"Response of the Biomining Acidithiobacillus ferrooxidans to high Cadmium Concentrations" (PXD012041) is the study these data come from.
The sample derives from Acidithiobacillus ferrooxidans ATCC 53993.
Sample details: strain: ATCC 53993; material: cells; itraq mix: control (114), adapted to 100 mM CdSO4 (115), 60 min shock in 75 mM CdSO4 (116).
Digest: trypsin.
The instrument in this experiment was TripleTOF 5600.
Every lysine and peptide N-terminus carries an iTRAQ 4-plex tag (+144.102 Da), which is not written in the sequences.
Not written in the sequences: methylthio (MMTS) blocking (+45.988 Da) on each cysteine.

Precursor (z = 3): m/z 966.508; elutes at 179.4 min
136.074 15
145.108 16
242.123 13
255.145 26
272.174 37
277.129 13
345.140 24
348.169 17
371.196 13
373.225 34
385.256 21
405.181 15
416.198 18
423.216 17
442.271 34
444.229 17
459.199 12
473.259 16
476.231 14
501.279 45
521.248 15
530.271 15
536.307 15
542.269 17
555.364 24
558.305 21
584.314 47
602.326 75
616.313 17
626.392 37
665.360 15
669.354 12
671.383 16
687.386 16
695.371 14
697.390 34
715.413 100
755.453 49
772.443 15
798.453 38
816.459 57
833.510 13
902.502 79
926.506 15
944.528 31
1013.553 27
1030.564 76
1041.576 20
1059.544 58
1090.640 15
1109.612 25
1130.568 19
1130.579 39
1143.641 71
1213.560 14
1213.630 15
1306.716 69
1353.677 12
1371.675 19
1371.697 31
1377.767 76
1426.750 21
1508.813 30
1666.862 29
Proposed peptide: IDQTLTQDATGTMAYLQFEALGLPR
Confidence: firm
Molecular formula: C125[13C]3H205N32[15N]O41S | Calculated monoisotopic mass: 2896.4762 Da | Explained intensity: 73% | Backbone bonds with an ion: 21 of 24 | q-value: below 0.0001 | Residues the ladder does not order: I1-D2, G11-T12, P24-R25
Marked peaks: Imm-Y at 136.074, intact tag at 145.108, y2-NH3 at 255.145, y2 at 272.174, DQT internal at 345.140, b2 at 373.225, y3 at 385.256, y4 at 442.271, b3 at 501.279, y5 at 555.364, b4-H2O at 584.314, b4 at 602.326, y6 at 626.392, b5-H2O at 697.390, b5 at 715.413, y7 at 755.453, b6-H2O at 798.453, b6 at 816.459, y8 at 902.502, b7-H2O at 926.506, b7 at 944.528, y9-NH3 at 1013.553, y9 at 1030.564, b8 at 1059.544, b9 at 1130.579, y10 at 1143.641, b10-H2O at 1213.630, y11 at 1306.716, b12-H2O at 1371.697, y12 at 1377.767, y13 at 1508.813, y15 at 1666.862